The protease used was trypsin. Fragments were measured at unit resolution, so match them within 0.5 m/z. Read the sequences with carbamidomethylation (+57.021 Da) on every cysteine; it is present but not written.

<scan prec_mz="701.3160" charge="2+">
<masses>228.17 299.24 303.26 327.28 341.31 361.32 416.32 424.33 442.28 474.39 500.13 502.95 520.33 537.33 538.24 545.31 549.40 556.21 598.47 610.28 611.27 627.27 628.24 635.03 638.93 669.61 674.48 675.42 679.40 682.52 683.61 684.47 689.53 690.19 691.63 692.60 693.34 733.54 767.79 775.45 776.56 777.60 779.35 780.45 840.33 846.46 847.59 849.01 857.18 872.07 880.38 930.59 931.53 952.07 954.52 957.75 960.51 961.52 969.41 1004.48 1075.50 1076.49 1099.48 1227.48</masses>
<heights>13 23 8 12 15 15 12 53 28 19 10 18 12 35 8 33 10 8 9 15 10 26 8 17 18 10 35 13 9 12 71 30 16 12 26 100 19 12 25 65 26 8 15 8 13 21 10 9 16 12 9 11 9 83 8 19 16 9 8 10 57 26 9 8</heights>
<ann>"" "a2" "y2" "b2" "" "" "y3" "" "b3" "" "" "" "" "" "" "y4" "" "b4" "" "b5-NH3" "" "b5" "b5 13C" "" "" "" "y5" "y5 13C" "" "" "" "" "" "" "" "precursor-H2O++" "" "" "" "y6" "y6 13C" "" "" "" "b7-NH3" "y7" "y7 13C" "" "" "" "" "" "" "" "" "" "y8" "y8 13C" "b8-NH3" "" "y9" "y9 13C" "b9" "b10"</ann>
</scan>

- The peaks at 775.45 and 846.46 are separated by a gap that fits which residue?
  Observed difference: 71.01. Matching residue: alanine (A). Residue mass: 71.04.

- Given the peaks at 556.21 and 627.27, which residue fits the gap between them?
  Gap 71.06: alanine (A), residue mass 71.04.

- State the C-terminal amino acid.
  Arginine [R].

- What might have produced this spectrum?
  YYDNATEELQR [very high]

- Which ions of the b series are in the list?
  b2, b3, b4, b5, b9 and b10.